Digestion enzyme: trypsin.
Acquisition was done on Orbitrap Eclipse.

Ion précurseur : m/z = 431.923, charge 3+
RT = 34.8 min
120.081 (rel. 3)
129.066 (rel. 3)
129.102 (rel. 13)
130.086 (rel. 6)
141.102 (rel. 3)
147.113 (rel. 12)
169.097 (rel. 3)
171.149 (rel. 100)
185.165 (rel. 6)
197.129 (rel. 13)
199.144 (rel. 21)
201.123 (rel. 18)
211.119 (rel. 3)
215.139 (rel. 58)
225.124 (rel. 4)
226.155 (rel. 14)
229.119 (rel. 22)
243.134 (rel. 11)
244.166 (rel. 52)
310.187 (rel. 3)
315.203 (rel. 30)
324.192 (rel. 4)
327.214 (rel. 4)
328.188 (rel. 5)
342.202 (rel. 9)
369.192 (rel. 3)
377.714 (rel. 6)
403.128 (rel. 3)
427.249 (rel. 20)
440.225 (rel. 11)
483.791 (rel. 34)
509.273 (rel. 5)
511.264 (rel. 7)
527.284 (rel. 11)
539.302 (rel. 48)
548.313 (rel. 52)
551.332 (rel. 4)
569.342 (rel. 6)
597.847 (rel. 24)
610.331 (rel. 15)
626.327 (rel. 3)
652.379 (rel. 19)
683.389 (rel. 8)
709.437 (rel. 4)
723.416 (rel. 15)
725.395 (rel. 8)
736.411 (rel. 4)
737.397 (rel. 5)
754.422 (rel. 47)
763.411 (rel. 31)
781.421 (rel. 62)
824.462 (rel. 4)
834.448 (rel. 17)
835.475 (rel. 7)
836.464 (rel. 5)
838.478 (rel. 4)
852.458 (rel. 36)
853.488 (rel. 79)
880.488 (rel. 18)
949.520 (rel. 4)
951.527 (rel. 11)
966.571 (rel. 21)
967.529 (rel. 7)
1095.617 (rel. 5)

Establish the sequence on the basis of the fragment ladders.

A precursor at m/z 431.923 with charge 3+ means a neutral mass of 1292.747 Da.

For the y series, read from the C-terminus and start from water plus a proton (19.018):
y1 147.113: +128.095 = K
y2 244.166: +97.053 = P
y3 315.203: +71.037 = A
y5 527.284: +212.081 = a gap consistent with D + P
y6 683.389: +156.105 = R
y7 754.422: +71.033 = A
y8 853.488: +99.066 = V
y9 966.571: +113.083 = L/I
y10 1095.617: +129.046 = E
Delta (MH+ - last y): 198.14 = a mass that would fit V + V

Start at 1.007 (a proton) and follow the b series from the N-terminus:
b2 199.144: +198.137 = a mass that would fit V + V
b3 328.188: +129.044 = E

Sequence with mass gaps: <198.137>ELVAR<212.081>APK. Any L could be I.

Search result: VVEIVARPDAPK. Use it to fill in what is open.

198.137 Da is VV, whose residues add up to 198.137.
212.081 Da is PD, whose residues add up to 212.080.
Calculated mass 1292.745 Da; observed 1292.747 Da.

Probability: 99%
Peaks accounted for: y1+ +K (147.11); y2+ +P (244.17); y3+ +A (315.20); y5+ +PD (527.28); y6+ +R (683.39); y7+ +A (754.42); y7++ (377.71); y8+ +V (853.49); y8++ (427.25); y9+ +I (966.57); y9++ (483.79); y10+ +E (1095.62); y10++ (548.31); y11++ +V (597.85); b2+ +VV (199.14); b3+ +E (328.19); y1-H2O+ (129.10); y1-NH3+ (130.09); y2-H2O+ (226.16); y5-H2O+ (509.27); y7-H2O+ (736.41); y7-NH3+ (737.40); y8-H2O+ (835.48); y8-NH3+ (836.46); y10-H2O++ (539.30); a2+ (171.15); internal AP-CO (141.10); internal AP (169.10); internal VE-CO (201.12); internal EI-CO (215.14); internal EI-H2O (225.12); internal VE (229.12); internal EI (243.13); internal VEI-H2O (324.19); internal VAR (327.21); internal VEI (342.20); internal ARPD (440.23)